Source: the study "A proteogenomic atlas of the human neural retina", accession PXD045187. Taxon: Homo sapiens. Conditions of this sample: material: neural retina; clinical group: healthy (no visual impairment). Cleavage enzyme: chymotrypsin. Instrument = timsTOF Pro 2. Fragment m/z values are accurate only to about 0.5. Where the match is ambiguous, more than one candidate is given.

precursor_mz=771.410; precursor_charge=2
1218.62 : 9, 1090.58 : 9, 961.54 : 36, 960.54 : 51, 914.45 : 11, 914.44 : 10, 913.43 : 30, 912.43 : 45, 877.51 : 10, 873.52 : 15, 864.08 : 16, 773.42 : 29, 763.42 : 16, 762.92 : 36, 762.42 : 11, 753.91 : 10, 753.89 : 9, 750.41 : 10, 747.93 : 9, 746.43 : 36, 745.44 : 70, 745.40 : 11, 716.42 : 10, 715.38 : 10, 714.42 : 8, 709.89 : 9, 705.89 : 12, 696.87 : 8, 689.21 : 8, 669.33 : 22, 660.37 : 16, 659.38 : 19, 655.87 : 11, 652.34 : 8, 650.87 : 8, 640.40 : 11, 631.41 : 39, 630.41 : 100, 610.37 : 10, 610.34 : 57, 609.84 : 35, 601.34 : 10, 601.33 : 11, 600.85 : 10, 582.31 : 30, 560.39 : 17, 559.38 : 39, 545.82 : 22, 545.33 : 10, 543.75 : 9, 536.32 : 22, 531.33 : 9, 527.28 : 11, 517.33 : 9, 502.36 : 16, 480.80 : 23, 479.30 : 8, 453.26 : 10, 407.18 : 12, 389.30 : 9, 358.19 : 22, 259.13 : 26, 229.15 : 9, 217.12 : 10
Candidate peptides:
- (-17.03)-QLVEESKDAGIRTL, probability 0.99
PTMs: cyclisation to pyroglutamate on the N-terminus
Matched intensity: 55%
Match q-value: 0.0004
Matched peaks: y6 630.41, y7 745.44, y9 960.54, b8 912.43, y5 559.38, y6 iso1 631.41, y9 iso1 961.54, y7 iso1 746.43, y11^2 609.84, b8 iso1 913.43, b5 582.31, y9^2 480.80, b6 669.33, y12^2 659.38, y5 iso1 560.39, y4 502.36, y8 873.52, prec-18^2 762.42, b4 453.26, y10^2 545.33, y3 389.30, y11 1218.62, b6-17 652.34